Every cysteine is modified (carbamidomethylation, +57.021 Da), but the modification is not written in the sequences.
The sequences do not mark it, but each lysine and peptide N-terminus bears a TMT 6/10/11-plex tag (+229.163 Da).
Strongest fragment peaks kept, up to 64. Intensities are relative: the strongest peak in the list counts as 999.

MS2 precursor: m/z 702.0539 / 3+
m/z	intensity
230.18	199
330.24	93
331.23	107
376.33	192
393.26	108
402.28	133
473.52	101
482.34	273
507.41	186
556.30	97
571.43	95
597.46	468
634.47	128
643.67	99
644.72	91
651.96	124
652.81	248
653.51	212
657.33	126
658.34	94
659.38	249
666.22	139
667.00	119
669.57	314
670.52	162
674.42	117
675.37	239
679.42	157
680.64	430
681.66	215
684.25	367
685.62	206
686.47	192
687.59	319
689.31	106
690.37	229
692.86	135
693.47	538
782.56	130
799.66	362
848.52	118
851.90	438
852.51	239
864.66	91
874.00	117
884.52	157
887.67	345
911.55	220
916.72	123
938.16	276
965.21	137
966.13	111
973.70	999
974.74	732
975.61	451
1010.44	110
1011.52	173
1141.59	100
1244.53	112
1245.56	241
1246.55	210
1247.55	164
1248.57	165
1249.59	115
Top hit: TAPVALETENRGEMK
Confidence: 99%
Lower-ranked matches: none close
Mods: only the fixed ones
Calculated mass: 2103.1400 Da
Mass error: -0.1 ppm
Intensity explained: 31%
Bond coverage: 9 of 14
Measured neutral mass: 2103.140 Da
Order not fixed by the main ion series: P3-A5, T8-E9, N10-R11, G12-E13
Fragment annotation: 331.23 [b1], 376.33 [y1], 402.28 [b2], 482.34 [y6^2+ or b3-17], 507.41 [y2], 571.43 [b9^2+], 597.46 [y8^2+], 669.57 [b5], 670.52 [b5 13C], 675.37 [y4-18], 693.47 [y4], 782.56 [b6], 799.66 [b13^2+], 851.90 [y13^2+], 887.67 [y14^2+], 911.55 [b7], 1141.59 [b9]

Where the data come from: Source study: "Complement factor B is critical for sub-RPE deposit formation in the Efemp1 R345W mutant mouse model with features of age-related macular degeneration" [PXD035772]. Organism: Mus musculus. Digested with trypsin. Fragment spectra were generated by CID and measured on Orbitrap Fusion Lumos. Low-resolution MS/MS; allow 0.5 m/z on fragment masses.